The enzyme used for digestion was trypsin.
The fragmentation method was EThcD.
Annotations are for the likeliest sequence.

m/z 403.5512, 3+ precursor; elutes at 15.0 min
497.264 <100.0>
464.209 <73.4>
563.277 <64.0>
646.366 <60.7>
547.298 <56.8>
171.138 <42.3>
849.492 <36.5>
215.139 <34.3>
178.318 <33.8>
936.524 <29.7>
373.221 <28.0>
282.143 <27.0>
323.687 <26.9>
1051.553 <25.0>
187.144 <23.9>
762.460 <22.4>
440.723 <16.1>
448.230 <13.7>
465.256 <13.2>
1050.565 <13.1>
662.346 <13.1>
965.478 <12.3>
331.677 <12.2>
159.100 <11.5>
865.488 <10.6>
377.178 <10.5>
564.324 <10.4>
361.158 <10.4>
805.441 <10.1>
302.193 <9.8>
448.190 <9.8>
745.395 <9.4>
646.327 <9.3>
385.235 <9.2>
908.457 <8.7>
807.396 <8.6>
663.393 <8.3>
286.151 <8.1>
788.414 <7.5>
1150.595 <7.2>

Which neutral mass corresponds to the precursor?
1207.632 Da. Working: subtract the proton mass 1.00728 from the m/z, then multiply by 3.

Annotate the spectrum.
159.100 (z1+), 282.143 (y5++), 302.193 (c3+), 323.687 (b6++), 331.677 (y6++), 361.158 (z3+), 373.221 (b7++), 377.178 (y3+), 448.190 (z4+), 448.230 (b4+), 464.209 (y4+), 465.256 (c4+), 547.298 (b5+), 563.277 (y5+), 564.324 (c5+), 646.327 (z6+), 646.366 (b6+), 662.346 (y6+), 663.393 (c6+), 745.395 (z7+), 762.460 (c7+), 849.492 (c8+), 908.457 (z8+), 936.524 (c9+), 965.478 (z9+), 1051.553 (c10+)

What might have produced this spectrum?
* RAGYVVVSSDR (firm, 99%)

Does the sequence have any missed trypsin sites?
Missed sites: 1, after R1.

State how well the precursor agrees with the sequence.
The theoretical m/z is 403.5509, which gives an error of +0.7 ppm.